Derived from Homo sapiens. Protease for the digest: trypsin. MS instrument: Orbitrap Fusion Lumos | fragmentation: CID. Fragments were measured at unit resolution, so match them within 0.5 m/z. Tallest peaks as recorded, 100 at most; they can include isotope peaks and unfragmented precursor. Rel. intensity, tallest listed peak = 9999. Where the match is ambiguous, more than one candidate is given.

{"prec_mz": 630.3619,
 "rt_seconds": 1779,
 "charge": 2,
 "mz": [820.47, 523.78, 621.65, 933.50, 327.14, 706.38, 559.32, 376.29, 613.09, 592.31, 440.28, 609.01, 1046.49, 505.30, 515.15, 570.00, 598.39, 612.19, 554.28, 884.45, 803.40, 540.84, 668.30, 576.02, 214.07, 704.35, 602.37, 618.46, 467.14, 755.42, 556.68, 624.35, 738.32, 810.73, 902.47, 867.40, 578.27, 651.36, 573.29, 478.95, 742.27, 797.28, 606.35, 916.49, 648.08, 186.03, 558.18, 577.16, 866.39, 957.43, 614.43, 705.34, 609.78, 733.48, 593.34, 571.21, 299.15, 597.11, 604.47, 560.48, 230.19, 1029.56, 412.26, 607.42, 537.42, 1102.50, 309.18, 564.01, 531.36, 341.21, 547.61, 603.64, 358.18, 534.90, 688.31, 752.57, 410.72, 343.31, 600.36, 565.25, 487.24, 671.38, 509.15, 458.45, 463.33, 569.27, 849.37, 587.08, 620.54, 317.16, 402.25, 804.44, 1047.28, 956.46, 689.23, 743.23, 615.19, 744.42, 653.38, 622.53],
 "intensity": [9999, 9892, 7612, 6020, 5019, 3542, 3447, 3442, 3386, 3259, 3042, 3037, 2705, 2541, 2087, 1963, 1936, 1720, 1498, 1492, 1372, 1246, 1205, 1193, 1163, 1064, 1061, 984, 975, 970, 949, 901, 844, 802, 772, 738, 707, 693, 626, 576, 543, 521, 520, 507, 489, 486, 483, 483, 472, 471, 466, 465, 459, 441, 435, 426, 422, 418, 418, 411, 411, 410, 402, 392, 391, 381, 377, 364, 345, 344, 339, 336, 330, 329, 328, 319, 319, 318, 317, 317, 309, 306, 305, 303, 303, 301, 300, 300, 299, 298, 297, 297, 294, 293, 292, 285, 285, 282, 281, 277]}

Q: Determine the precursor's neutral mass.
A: The neutral mass is 1258.709 Da, from (m/z − 1.00728) × 2.

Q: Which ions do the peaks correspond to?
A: 186.03 [a_2], 214.07 [b_2], 299.15 [a_3], 309.18 [b_3-H2O], 327.14 [b_3], 376.29 [y_1], 412.26 [a_4], 440.28 [b_4], 467.14 [y_6²⁺], 487.24 [y_2-H2O], 505.30 [y_2], 523.78 [y_7²⁺], 554.28 [b_5], 592.31 [y_3], 593.34 [y_3+i], 621.65 [precursor-H2O²⁺], 651.36 [b_6-NH3], 668.30 [b_6], 706.38 [y_4], 738.32 [b_7-NH3], 755.42 [b_7], 803.40 [y_5-NH3], 804.44 [y_5-NH3+i], 820.47 [y_5], 866.39 [b_8-H2O], 867.40 [b_8-NH3], 884.45 [b_8], 916.49 [y_6-NH3], 933.50 [y_6], 1029.56 [y_7-NH3], 1046.49 [y_7]

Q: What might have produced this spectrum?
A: NVLLNNSEK(+229.16), 99%

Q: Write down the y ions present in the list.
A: y1, y2, y3, y4, y5, y6 and y7.

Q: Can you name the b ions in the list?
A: b2, b3, b4, b5, b6, b7 and b8.

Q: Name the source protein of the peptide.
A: RNA cytosine C(5)-methyltransferase NSUN2 (NSUN2, Q08J23), residues 569 to 577.

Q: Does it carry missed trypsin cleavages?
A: No, none.